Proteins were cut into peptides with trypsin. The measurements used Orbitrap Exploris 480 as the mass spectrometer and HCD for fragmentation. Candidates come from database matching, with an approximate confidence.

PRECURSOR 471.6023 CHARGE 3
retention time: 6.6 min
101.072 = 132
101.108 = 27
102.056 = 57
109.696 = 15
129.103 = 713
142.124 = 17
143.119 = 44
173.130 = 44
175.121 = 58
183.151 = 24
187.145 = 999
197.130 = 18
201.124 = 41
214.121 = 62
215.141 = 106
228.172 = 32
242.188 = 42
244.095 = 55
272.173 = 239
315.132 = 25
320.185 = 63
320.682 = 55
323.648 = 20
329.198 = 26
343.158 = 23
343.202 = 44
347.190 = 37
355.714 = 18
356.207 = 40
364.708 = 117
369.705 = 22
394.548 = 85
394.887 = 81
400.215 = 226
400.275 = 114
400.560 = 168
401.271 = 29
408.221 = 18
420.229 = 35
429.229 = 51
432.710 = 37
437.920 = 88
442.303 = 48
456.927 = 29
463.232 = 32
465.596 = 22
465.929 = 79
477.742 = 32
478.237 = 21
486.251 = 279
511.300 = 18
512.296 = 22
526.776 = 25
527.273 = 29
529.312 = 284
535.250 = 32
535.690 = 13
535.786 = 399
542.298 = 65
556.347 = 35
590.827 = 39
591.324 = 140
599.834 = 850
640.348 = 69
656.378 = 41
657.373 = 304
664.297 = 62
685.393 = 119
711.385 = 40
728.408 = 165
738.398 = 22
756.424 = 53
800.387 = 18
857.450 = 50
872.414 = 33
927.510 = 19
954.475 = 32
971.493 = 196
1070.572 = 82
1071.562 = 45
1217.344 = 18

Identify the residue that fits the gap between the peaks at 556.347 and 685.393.
Difference 129.046, in line with glutamate (E) (residue mass 129.043).

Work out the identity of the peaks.
  175.121 y1
  272.173 y2
  400.275 y3
  529.312 y4
  657.373 y5
  728.408 y6
  364.708 y6 2+
  857.450 y7
  429.229 y7 2+
  971.493 y8
  486.251 y8 2+
  1070.572 y9
  535.786 y9 2+
  599.834 y10 2+
  656.378 y11 2+
  437.920 y11 3+
  215.141 b2
  442.303 b4
  556.347 b5
  685.393 b6
  343.202 b6 2+
  756.424 b7
  511.300 y4-H2O
  640.348 y5-NH3
  320.185 y5-H2O 2+
  711.385 y6-NH3
  420.229 y7-H2O 2+
  954.475 y8-NH3
  477.742 y8-NH3 2+
  526.776 y9-H2O 2+
  527.273 y9-NH3 2+
  590.827 y10-H2O 2+
  591.324 y10-NH3 2+
  197.130 b2-H2O
  187.145 a2
  465.596 parent-H2O 3+
  465.929 parent-NH3 3+
  214.121 int. VN
  228.172 int. KV
  242.188 int. LK
  244.095 int. NE
  315.132 int. NEA
  101.072 imm Q
  101.108 imm K
  102.056 imm E

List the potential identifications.
TLKVNEAQEKPR
Confidence: firm, 99%